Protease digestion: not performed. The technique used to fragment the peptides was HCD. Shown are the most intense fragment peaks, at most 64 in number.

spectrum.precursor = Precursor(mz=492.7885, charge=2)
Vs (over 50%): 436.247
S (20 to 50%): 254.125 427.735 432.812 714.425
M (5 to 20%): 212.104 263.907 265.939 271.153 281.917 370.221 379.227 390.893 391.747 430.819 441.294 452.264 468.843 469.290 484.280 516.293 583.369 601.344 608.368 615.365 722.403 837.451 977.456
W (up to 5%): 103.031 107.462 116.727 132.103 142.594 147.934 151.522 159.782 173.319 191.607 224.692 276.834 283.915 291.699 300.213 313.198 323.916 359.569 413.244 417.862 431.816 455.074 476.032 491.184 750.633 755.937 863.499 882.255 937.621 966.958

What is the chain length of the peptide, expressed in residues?
A total of 8 residues.

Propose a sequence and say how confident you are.
NRVVRNNL (99%)

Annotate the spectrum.
- 132.103: y1+
- 516.293: y4+
- 615.365: y5+
- 714.425: y6+
- 271.153: b2+
- 370.221: b3+
- 469.290: b4+
- 313.198: b5++
- 254.125: b2-NH3+
- 452.264: b4-NH3+
- 608.368: b5-NH3+
- 722.403: b6-NH3+
- 441.294: a4+
- 484.280: precursor-NH3++

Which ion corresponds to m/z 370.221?
m/z 370.221 is assigned as b3+, that is, the first 3 residues (NRV), charge 1+.